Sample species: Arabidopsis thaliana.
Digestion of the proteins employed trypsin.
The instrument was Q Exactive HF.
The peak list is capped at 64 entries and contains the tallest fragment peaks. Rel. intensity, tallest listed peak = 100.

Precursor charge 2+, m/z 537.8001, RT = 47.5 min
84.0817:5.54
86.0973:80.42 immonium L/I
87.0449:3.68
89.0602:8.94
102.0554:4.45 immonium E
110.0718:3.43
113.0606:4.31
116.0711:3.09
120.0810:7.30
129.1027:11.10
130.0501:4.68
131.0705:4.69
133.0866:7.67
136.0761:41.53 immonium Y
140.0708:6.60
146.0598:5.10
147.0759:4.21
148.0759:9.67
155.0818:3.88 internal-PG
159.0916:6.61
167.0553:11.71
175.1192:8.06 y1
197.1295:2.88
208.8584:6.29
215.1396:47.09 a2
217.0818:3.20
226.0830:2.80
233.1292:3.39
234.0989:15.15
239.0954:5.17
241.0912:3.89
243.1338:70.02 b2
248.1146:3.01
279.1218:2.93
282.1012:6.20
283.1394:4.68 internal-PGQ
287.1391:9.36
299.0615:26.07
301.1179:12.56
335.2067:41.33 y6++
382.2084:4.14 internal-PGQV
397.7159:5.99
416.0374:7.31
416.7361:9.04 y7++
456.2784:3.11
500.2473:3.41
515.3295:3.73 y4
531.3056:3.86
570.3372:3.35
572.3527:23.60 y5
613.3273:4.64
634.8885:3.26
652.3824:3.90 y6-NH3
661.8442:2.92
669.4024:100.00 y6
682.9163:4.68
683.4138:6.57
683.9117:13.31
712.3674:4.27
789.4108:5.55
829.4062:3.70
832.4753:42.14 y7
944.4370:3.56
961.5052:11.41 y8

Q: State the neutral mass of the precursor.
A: That works out to 1073.586 Da: (m/z − 1.00728) × 2.

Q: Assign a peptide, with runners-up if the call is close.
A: IEYPGQVLR
Confidence: near certain

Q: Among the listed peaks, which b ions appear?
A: b2.